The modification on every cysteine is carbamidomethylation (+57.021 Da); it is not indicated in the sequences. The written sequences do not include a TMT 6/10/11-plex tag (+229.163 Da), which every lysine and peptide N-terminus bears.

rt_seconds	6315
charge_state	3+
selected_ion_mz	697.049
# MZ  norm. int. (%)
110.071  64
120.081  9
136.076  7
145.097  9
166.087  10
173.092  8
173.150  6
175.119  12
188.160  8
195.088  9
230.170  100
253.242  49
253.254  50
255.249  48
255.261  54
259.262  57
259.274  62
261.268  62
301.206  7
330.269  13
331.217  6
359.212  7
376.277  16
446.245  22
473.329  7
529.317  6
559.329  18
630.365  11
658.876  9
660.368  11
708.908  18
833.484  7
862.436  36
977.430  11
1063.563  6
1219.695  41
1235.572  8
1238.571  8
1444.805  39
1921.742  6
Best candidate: TDITSDKPQHGITAF, confident
Chemical formula: C87[13C]8H151N21[15N]2O29; Theoretical neutral mass: 2088.1257 Da; Explained intensity: 38%; From protein: Isovaleryl-CoA dehydrogenase, mitochondrial (MGAL_10B069098, A0A8B6BRE1); Residues: 211-225; Protein's organism: Mytilus galloprovincialis; Precursor neutral mass: 2088.125 Da; Termini: one end was not made by the enzyme; Stretches of unproven order: T4-D6, H10-A14
Explained peaks: 230.170 = intact tag, 110.071 = imm(H), 1219.695 = b7, 1444.805 = b9, 862.436 = b6, 446.245 = b2, 559.329 = b3, 166.087 = y1, 658.876 = b8(2+), 120.081 = imm(F), 331.217 = b1

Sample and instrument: Material from Mytilus galloprovincialis was analysed. The study tests how two cryoprotectants, dimethyl sulfoxide and ethylene glycol, affect Mediterranean mussel oocytes, either alone with flash freezing or followed by monitored slow freezing, against seawater controls. Oocytes from four females were split into five treatments. The 20 samples were TMT-labelled and pooled, so each run holds a mix of conditions. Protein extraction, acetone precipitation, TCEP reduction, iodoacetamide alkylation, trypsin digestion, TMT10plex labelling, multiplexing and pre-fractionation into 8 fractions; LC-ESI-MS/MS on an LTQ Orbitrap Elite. Sample conditions: material: oocytes; multiplexed conditions: seawater control, DMSO 1.5 M, ethylene glycol 1.5 M, each cryoprotectant with flash freezing or monitored slow freezing; fraction: 4. Digestion was done with trypsin. Instrument used: LTQ Orbitrap Elite.